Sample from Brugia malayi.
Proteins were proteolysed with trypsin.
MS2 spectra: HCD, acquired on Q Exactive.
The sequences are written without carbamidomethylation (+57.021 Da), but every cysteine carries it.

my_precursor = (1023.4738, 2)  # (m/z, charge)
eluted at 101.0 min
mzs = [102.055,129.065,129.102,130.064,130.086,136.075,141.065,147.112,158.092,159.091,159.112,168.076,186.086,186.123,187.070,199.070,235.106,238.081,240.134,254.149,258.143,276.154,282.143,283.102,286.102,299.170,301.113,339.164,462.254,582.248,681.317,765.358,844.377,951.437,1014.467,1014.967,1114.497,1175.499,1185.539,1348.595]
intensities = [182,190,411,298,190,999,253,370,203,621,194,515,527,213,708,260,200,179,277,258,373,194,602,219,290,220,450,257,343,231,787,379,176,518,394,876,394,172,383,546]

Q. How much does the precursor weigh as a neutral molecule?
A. 2044.933 Da, where the mass equals 2 times (m/z − 1.00728).

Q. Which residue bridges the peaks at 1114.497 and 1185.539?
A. The gap is 71.042, which matches alanine (A), residue mass 71.037.

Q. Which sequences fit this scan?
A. {"QGIGENVYAYWSSESVEK": 0.99}

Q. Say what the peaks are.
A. Imm-Y = 136.08, parent-NH3²⁺ = 1014.97, b7-NH3 = 681.32, internal GE = 187.07, Imm-W = 159.09, b3-NH3 = 282.14, y11 = 1348.60, b2 = 186.09, y8 = 951.44, b2-H2O = 168.08, internal GEN = 301.11, y1-H2O = 129.10, y9 = 1114.50, parent-H2O²⁺ = 1014.47, y10 = 1185.54, y7 = 765.36, y2-H2O = 258.14, y1 = 147.11, y4 = 462.25, b4-NH3 = 339.16, b6-NH3 = 582.25, b3 = 299.17, internal GEN-H2O = 283.10, a2 = 158.09, internal YA = 235.11, y2 = 276.15, y1-NH3 = 130.09, Imm-E = 102.06, b8-NH3 = 844.38